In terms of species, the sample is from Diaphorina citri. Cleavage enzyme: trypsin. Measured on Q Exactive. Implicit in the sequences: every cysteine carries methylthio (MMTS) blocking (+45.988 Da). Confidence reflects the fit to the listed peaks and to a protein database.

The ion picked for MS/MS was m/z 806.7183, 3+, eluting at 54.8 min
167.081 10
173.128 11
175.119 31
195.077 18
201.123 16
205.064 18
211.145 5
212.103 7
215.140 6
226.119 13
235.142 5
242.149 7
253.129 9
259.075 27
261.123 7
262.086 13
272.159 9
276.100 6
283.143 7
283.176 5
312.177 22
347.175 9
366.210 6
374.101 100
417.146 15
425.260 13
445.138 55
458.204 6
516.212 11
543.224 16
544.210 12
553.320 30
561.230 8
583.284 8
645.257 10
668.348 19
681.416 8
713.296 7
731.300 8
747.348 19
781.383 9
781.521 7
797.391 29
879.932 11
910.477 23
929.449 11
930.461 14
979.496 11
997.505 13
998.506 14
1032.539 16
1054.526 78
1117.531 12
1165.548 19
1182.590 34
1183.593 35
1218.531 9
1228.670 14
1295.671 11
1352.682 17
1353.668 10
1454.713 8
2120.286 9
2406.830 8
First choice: QM(ox)DAVTSIGM(ox)GLQGSLEDQLHR
Confidence: 0.99
Also possible: none in contention
Mods: oxidation on M2 and oxidation on M10 | Share of listed intensity explained: 72% | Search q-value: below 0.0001 | From protein: Alpha-actinin, sarcomeric (LOC103514051, A0A3Q0J343) | Position in protein: 356-377 | Taxon: Diaphorina citri | Precursor neutral mass: 2417.133 Da
Annotated peaks:
175.119	y1
312.177	y2
425.260	y3
553.320	y4
668.348	y5
797.391	y6
910.477	y7
997.505	y8
1054.526	y9
1182.590	y10
1295.671	y11
1352.682	y12
929.449	y17²⁺
276.100	b2
561.230	b5
979.496	y8-H2O
1165.548	y10-NH3
583.284	y10-NH3²⁺
212.103	b2-CH4SO
259.075	b2-NH3
374.101	b3-NH3
445.138	b4-NH3
543.224	b5-H2O
544.210	b5-NH3
645.257	b6-NH3
731.300	b7-H2O
1218.531	b12-H2O
173.128	internal-VT-CO
201.123	internal-VT
205.064	internal-GM(ox)
242.149	internal-LQ
262.086	internal-GM(ox)G
272.159	internal-AVT
998.506	y8 M+1
1183.593	y10 M+1